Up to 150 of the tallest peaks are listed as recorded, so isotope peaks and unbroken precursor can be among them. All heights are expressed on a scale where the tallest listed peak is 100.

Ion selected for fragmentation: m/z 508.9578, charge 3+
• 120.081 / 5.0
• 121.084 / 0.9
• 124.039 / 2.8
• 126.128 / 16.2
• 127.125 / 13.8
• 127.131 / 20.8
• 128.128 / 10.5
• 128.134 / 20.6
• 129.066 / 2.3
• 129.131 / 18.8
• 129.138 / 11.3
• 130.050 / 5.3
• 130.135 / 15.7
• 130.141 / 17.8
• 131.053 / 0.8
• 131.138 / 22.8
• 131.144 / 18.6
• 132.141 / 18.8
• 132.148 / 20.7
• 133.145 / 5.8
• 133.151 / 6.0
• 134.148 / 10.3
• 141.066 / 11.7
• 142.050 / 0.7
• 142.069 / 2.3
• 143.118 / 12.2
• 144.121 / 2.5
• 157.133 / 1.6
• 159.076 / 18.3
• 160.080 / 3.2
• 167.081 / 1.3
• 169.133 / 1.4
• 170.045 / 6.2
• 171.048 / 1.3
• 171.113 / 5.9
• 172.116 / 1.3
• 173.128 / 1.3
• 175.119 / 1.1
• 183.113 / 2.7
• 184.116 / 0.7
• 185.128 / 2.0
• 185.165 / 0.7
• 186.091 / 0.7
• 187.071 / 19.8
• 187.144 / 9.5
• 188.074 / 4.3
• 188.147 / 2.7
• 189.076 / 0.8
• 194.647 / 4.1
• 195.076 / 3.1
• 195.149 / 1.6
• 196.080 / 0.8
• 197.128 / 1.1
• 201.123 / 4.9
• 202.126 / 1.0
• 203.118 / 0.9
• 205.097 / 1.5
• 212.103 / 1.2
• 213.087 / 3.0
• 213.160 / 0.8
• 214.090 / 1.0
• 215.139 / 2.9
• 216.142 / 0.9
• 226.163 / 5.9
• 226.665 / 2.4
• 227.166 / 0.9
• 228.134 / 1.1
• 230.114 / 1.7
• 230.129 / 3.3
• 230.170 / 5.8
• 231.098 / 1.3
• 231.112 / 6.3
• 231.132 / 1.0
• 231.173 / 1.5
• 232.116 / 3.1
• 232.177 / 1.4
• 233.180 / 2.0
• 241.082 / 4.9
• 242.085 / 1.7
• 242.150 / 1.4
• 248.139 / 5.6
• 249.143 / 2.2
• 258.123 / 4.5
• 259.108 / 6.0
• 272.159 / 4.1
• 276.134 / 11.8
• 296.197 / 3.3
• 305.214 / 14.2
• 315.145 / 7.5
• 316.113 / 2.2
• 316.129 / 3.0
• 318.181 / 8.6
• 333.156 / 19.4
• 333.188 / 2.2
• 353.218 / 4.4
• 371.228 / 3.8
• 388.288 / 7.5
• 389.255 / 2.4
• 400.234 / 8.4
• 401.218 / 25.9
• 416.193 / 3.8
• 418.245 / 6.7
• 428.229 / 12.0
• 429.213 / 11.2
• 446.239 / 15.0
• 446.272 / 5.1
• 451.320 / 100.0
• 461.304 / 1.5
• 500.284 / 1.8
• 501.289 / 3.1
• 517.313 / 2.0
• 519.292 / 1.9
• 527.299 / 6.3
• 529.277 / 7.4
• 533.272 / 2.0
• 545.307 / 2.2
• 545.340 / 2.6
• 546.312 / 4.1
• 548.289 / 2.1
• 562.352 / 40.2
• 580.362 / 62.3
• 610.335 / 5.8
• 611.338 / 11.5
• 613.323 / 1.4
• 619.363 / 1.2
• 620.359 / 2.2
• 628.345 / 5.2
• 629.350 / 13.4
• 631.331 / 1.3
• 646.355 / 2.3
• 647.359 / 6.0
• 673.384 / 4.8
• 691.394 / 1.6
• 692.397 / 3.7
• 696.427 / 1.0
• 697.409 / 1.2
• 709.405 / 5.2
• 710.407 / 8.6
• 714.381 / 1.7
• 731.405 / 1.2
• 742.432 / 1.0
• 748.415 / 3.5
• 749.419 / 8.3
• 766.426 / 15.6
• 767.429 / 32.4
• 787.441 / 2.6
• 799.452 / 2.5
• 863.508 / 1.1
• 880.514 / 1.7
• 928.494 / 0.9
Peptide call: QFGIVTIGEEK[TMTpro]
Certainty: 99%
Formula: C63[13C]7H114N14[15N]2O21
Calculated monoisotopic mass: 1523.8520 Da
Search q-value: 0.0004
Source protein: Neuronal membrane glycoprotein M6-a (Gpm6a, Q812E9)
Organism: Rattus norvegicus
Neutral mass: 1523.852 Da
Order not fixed by the main ion series: Q1-F2
Annotation: 120.081 is F immonium | 121.084 is F immonium isotope | 126.128 is tag reporter | 127.125 is tag reporter | 127.131 is tag reporter | 128.128 is tag reporter | 128.134 is tag reporter | 129.131 is tag reporter | 129.138 is tag reporter | 130.135 is tag reporter | 130.141 is tag reporter | 131.138 is tag reporter | 131.144 is tag reporter | 132.141 is tag reporter | 132.148 is tag reporter | 133.145 is tag reporter | 133.151 is tag reporter | 134.148 is tag reporter | 143.118 is int. GI-CO | 144.121 is int. GI-CO isotope | 159.076 is int. GE-CO | 160.080 is int. GE-CO isotope | 171.113 is int. GI | 172.116 is int. GI isotope | 173.128 is int. VT-CO | 183.113 is int. VT-H2O | 184.116 is int. VT-H2O isotope | 185.165 is int. IV-CO | 187.071 is int. GE | 187.144 is int. TI-CO | 188.074 is int. GE isotope | 188.147 is int. TI-CO isotope | 189.076 is int. GE 2nd isotope | 197.128 is int. TI-H2O | 201.123 is int. VT | 202.126 is int. VT isotope | 205.097 is int. FG | 213.160 is int. IV | 215.139 is int. TI | 216.142 is int. TI isotope | 226.163 is y1^2 | 226.665 is y1^2 isotope | 227.166 is y1^2 2nd isotope | 248.139 is a2 | 249.143 is a2 isotope | 258.123 is b2-H2O | 259.108 is b2-NH3 | 272.159 is int. TIG | 276.134 is b2 | 305.214 is whole tag | 315.145 is b3-H2O | 316.113 is int. GEE | 316.129 is b3-NH3 | 318.181 is int. FGI | 333.156 is b3 | 371.228 is int. GIVT | 418.245 is a4 | 428.229 is b4-H2O | 429.213 is b4-NH3 | 446.239 is b4 | 451.320 is y1 | 517.313 is a5 | 527.299 is b5-H2O | 545.307 is b5 | 562.352 is y2-H2O | 580.362 is y2 | 628.345 is b6-H2O | 646.355 is b6 | 691.394 is y3-H2O | 709.405 is y3 | 748.415 is y4-H2O | 766.426 is y4

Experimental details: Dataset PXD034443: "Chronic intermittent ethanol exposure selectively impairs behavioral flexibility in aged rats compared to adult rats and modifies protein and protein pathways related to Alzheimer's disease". The sample derives from Rattus norvegicus. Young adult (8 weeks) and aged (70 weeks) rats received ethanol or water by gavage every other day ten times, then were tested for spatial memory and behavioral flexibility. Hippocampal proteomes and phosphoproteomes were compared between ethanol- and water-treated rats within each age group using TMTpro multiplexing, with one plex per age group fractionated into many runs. Experimental condition: material: hippocampus; time: young adult (8 weeks old at start); tmt mix: ethanol gavage and water gavage rats; fraction: 21. Protease: trypsin. Mass spectrometer: Q Exactive HF.